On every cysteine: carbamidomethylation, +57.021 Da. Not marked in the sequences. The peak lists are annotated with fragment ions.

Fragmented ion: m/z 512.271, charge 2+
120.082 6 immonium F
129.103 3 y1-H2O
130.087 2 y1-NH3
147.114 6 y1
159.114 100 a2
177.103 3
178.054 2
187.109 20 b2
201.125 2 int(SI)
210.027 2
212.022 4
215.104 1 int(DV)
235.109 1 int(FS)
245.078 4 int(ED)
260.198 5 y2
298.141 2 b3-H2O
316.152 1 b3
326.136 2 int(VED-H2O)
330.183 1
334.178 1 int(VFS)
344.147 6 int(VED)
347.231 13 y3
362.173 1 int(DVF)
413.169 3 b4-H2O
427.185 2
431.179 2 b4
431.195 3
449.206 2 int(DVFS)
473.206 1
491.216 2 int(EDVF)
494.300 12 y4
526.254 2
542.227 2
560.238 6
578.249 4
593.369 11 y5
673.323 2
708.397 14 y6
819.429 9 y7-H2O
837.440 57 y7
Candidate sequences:
1) SVEDVFSIK | near certain, 99%
PTMs: none
Calculated monoisotopic mass: 1022.5284 Da
Intensity explained: 90%
Bonds covered: 7 of 8
Termini: one end was not made by the enzyme

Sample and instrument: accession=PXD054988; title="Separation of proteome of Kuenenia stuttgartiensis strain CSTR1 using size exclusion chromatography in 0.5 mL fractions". The material is from Candidatus Kuenenia stuttgartensis. The sample: run type: fraction series; strain: CSTR1; material: cell extract; extract: size exclusion fraction F18 (0.5 mL); fraction: F18. Peptides were generated by digestion with trypsin. The fragmentation method was HCD, and the measurements were made on Orbitrap Fusion.